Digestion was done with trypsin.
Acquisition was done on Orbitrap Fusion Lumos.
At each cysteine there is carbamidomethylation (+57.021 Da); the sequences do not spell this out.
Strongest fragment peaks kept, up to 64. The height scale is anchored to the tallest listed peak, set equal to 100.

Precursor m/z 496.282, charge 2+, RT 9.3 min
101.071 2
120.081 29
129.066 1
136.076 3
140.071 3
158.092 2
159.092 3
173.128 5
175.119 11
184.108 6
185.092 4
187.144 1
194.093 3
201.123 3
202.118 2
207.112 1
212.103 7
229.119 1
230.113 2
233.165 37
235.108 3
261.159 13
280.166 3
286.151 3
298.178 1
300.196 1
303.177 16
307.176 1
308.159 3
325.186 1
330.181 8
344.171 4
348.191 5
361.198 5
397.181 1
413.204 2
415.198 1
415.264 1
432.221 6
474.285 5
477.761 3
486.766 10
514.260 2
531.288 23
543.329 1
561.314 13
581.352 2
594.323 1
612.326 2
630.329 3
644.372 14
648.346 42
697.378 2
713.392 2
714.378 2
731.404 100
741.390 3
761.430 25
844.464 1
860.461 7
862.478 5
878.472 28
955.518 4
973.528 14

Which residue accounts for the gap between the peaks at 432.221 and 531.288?
The interval measures 99.067 and matches valine (V), residue mass 99.068.

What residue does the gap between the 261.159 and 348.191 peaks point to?
The peaks are 87.032 apart, matching serine (S) with residue mass 87.032.

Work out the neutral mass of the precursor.
Result 990.549 Da; calc: (m/z − 1.00728) × 2.

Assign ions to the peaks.
175.119 = y1; 303.177 = y2; 432.221 = y3; 531.288 = y4; 644.372 = y5; 731.404 = y6; 878.472 = y7; 261.159 = b2; 348.191 = b3; 158.092 = y1-NH3; 286.151 = y2-NH3; 514.260 = y4-NH3; 713.392 = y6-H2O; 714.378 = y6-NH3; 860.461 = y7-H2O; 330.181 = b3-H2O; 233.165 = a2; 173.128 = internal-SI-CO; 201.123 = internal-SI; 207.112 = internal-FS-CO; 229.119 = internal-VE; 235.108 = internal-FS; 101.071 = immonium Q; 120.081 = immonium F

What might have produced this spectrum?
IFSIVEQR (confident, 99%)

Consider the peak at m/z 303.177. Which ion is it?
The ion at m/z 303.177 is y2, corresponding to the last 2 residues (QR), charge 1+.

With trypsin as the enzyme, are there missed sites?
Zero.

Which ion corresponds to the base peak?
That peak, m/z 731.404, is y6: the last 6 residues (SIVEQR), charge 1+.